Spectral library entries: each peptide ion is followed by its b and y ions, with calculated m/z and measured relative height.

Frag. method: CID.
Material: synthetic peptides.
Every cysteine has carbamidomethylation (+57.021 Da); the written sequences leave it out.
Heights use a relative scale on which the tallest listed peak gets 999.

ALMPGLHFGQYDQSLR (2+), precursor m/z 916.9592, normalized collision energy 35
759.378 (999) (y13 2+)
824.899 (210) (y14 2+)
966.464 (120) (y8)
1113.532 (120) (y9)
1250.591 (120) (y10)
503.294 (80) (y4)
1330.625 (60) (b12)
625.799 (50) (y10 2+)
867.455 (50) (b8)
1517.750 (50) (y13)
720.386 (40) (b7)
781.384 (30) (y6)
583.327 (20) (b6)
618.321 (20) (y5)
682.341 (20) (y11 2+)
710.852 (20) (y12 2+)
909.442 (20) (y7)
1052.535 (20) (b10)

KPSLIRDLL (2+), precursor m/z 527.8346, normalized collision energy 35
462.287 (999) (b8 2+)
926.567 (839) (y8)
463.787 (699) (y8 2+)
829.514 (490) (y7)
405.745 (290) (b7 2+)
226.155 (210) (b2)
629.398 (150) (y5)
742.482 (130) (y6)
516.314 (70) (y4)
415.261 (50) (y7 2+)
810.483 (50) (b7)
245.186 (40) (y2)
426.271 (30) (b4)
348.232 (10) (b6 2+)
539.355 (10) (b5)
695.456 (10) (b6)
923.567 (10) (b8)

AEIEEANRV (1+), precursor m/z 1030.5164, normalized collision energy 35
830.437 (999) (y7)
588.310 (406) (y5)
459.267 (271) (y4)
913.437 (271) (b8)
643.293 (51) (b6)
443.214 (34) (b4)
572.256 (34) (b5)
388.230 (17) (y3)
717.353 (17) (y6)
959.479 (17) (y8)

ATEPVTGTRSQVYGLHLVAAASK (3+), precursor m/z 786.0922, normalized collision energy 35
1028.071 (999) (y20 2+)
930.010 (204) (y18 2+)
879.487 (159) (y17 2+)
1092.592 (114) (y21 2+)
905.976 (91) (b17 2+)
659.409 (79) (y7)
796.468 (79) (y8)
979.545 (79) (y19 2+)
546.325 (68) (y6)
1062.066 (68) (b21 2+)
565.322 (57) (y11 2+)
757.373 (57) (b8)
849.434 (57) (b16 2+)
966.573 (57) (y10)
1026.547 (57) (b20 2+)
1129.636 (57) (y11)
399.187 (45) (b4)
614.856 (45) (y12 2+)
724.362 (45) (b14 2+)
955.510 (45) (b18 2+)
1105.582 (45) (b22 2+)
447.256 (34) (y5)
483.790 (34) (y10 2+)
850.976 (34) (y16 2+)
656.325 (23) (b7)
909.552 (23) (y9)
1227.633 (23) (b12)
1228.705 (23) (y12)
1560.802 (23) (b15)
376.219 (11) (y4)
599.304 (11) (b6)
678.885 (11) (y13 2+)
800.452 (11) (y15 2+)
913.474 (11) (b9)
991.029 (11) (b19 2+)
1000.506 (11) (b10)

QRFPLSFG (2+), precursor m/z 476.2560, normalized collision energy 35
438.740 (999) (b7 2+)
729.404 (666) (b6)
223.108 (583) (y2)
642.372 (500) (b5)
310.140 (278) (y3)
432.235 (222) (b3)
667.345 (139) (y6)
365.206 (111) (b6 2+)
520.277 (111) (y5)
285.167 (83) (b2)
412.227 (55) (y7 2+)
321.690 (28) (b5 2+)
423.224 (28) (y4)